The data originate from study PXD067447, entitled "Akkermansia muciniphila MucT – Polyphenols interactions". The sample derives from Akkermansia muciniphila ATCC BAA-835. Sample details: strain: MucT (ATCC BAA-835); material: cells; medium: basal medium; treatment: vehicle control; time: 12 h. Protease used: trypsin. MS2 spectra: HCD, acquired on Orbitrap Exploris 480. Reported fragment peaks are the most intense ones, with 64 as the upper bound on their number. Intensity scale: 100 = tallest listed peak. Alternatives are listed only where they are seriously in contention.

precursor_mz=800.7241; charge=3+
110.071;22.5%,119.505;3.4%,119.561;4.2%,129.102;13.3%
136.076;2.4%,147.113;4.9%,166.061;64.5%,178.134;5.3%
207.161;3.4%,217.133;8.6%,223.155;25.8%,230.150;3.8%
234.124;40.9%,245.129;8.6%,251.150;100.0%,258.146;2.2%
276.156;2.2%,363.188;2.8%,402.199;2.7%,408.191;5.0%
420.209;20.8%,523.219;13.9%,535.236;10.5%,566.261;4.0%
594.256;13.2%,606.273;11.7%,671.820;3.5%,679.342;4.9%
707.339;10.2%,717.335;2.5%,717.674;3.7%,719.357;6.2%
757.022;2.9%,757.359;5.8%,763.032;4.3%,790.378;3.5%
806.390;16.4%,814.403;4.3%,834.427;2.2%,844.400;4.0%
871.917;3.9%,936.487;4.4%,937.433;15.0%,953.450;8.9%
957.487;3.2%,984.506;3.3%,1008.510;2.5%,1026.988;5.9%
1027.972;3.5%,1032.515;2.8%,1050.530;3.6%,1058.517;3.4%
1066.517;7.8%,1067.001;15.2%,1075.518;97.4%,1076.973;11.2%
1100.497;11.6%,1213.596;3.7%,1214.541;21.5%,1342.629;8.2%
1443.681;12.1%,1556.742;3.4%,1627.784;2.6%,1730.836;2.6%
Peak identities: 251.150: b2; 1075.518: y19²⁺; 223.155: a2; 110.071: H immonium; 1214.541: y11; 420.209: y4; 806.390: y8; 1067.001: y19-NH3²⁺; 937.433: y9; 523.219: PFYD internal; 129.102: y1-H2O; 594.256: PFYDA internal; 1443.681: y13; 606.273: y6; 1100.497: y10; 535.236: y5; 707.339: PFYDAL internal; 953.450: y17²⁺; 217.133: PF-CO internal; 245.129: PF internal; 1342.629: y12; 719.357: y7; 1026.988: y18²⁺; 408.191: PFY internal; 147.113: y1; 763.032: y20³⁺; 814.403: y15²⁺; 844.400: b7; 871.917: y16²⁺; 230.150: TK internal; 671.820: y12²⁺; 957.487: b8; 363.188: y3; 402.199: y4-H2O; 136.076: Y immonium; 276.156: y2; 258.146: y2-H2O
Top hit: IHPFYDALTKNYMSLADGSEK [confident, 99%]
Chemical formula: C108H162N26O34S
Theoretical neutral mass: 2399.1467 Da
Precursor mass error: +1.5 ppm
Explained intensity: 72%
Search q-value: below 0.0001
Protein match: Uncharacterized protein (Amuc_2112, B2UPP3)
Protein positions: 914-934
Precursor neutral mass: 2399.150 Da
Residues the ladder does not order: none